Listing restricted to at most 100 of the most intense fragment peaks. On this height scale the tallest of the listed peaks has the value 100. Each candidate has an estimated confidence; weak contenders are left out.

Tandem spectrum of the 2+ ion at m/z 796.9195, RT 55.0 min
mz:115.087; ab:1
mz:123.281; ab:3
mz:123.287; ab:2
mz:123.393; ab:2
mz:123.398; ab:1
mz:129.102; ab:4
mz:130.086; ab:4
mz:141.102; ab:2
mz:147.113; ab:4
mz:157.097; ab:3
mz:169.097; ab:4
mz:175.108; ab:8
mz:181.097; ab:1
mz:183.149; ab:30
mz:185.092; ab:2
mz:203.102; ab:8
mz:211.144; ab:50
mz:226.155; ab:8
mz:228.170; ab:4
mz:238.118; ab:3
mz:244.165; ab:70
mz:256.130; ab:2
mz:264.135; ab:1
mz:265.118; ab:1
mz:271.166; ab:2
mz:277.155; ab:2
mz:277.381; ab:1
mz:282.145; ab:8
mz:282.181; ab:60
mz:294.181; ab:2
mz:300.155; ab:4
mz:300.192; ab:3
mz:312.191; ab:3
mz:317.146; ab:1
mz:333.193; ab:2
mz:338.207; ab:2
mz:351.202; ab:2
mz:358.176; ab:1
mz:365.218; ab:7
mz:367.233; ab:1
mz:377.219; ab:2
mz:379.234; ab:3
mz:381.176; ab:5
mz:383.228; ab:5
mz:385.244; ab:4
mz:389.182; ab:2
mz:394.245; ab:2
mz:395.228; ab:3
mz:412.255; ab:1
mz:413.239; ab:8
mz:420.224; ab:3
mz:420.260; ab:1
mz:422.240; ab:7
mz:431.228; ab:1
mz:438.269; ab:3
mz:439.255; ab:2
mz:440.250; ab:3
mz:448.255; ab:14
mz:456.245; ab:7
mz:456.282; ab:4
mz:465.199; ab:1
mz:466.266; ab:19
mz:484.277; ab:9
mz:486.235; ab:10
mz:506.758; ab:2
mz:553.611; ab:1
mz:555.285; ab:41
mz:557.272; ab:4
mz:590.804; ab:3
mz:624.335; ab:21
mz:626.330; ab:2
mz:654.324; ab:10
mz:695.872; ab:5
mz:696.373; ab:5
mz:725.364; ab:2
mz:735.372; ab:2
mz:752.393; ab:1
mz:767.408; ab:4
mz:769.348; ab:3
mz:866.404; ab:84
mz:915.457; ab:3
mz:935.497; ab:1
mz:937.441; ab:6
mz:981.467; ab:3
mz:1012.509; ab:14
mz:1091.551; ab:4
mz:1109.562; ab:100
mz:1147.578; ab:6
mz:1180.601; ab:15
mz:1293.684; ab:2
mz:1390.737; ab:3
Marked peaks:
m/z 129.10: y1-H2O
m/z 130.09: y1-NH3
m/z 141.10: int(AP-CO)
m/z 147.11: y1
m/z 169.10: int(AP)
m/z 175.11: a2
m/z 183.15: int(PL-CO)
m/z 185.09: b2-H2O
m/z 203.10: b2
m/z 211.14: int(PL)
m/z 226.16: y2-H2O
m/z 244.17: y2
m/z 282.15: b3-H2O
m/z 282.18: int(PLA)
m/z 294.18: int(TPL-H2O)
m/z 300.16: b3
m/z 312.19: int(TPL)
m/z 358.18: int(PPY)
m/z 379.23: int(PLAP)
m/z 381.18: int(PAPD)
m/z 383.23: int(TPLA)
m/z 385.24: a4
m/z 389.18: int(PYQ)
m/z 395.23: b4-H2O
m/z 413.24: b4
m/z 456.25: y4
m/z 456.28: a5
m/z 466.27: b5-H2O
m/z 484.28: b5
m/z 486.24: int(PPYQ)
m/z 506.76: y9(2+)
m/z 555.29: y10(2+)
m/z 557.27: int(PYQPA)
m/z 590.80: y11(2+)
m/z 624.34: y6
m/z 654.32: int(PPYQPA)
m/z 695.87: y13(2+)
m/z 696.37: y13(2+)+i
m/z 735.37: y7-NH3
m/z 752.39: y7
m/z 915.46: y8
m/z 1012.51: y9
m/z 1091.55: y10-H2O
m/z 1109.56: y10
m/z 1180.60: y11
m/z 1293.68: y12
m/z 1390.74: y13
Best match: TTPLAPPYQPAPDPK - secure
Modifications: none
Calculated monoisotopic mass: 1591.8246 Da
Error: -0.1 ppm
Matched intensity: 74%
Bond coverage: 11 of 14
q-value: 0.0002
Protein: Uncharacterized protein (A0A0F7SL74)
Protein positions: 69-83
Protein's organism: Phaffia rhodozyma
Neutral mass: 1591.824 Da

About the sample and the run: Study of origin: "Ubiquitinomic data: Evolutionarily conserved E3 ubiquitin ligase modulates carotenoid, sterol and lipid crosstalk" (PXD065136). Derived from Phaffia rhodozyma. The sample: strain: CBS 6938; material: cells; time: 12 h culture; extract: K-ε-GG ubiquitin remnant peptide enrichment. Proteins were proteolysed with trypsin. Data were collected with HCD fragmentation on Q Exactive HF-X.